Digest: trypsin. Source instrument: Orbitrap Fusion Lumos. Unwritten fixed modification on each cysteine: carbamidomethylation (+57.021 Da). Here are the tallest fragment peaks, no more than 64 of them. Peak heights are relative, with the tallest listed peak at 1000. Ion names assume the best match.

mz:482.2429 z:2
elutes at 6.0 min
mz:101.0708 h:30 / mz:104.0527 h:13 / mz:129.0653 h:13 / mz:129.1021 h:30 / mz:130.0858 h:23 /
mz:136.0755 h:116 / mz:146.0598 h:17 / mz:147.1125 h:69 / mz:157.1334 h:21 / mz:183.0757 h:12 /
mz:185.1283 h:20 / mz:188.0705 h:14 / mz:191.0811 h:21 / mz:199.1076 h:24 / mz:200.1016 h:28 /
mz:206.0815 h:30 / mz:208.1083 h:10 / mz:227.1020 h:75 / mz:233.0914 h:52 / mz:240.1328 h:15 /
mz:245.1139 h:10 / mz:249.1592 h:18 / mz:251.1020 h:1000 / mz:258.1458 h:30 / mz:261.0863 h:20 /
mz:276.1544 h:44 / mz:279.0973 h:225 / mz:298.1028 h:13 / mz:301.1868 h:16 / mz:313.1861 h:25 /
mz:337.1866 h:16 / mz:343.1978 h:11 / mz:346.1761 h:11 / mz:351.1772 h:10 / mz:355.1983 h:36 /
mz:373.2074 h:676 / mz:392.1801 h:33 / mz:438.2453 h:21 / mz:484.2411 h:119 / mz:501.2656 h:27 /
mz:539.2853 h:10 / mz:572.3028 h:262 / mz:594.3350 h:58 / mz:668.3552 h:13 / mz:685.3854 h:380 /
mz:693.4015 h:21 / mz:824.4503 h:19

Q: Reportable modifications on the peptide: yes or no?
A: None.

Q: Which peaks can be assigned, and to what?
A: imm Q = 101.0708; y1-H2O = 129.1021; y1-NH3 = 130.0858; imm Y = 136.0755; y1 = 147.1125; int LA-CO = 157.1334; int LA = 185.1283; int PE-CO = 199.1076; int AQ = 200.1016; int PE = 227.1020; a2 = 251.1020; y2-H2O = 258.1458; b2-H2O = 261.0863; y2 = 276.1544; b2 = 279.0973; int LAQ = 313.1861; y6^2 = 343.1978; y3-H2O = 355.1983; y3 = 373.2074; b3 = 392.1801; y4-NH3 = 484.2411; y4 = 501.2656; y5 = 572.3028; y6-NH3 = 668.3552; y6 = 685.3854

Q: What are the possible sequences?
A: DYLAQPEK (confidence 0.99)

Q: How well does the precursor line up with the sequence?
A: Error in ppm: +0.3 (calculated m/z 482.2427).

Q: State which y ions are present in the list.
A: y1, y2, y3, y4, y5 and y6.

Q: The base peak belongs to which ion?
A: m/z 251.1020 is a2: the first 2 residues (DY), charge 1+, minus CO.

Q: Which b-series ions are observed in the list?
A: b2 and b3.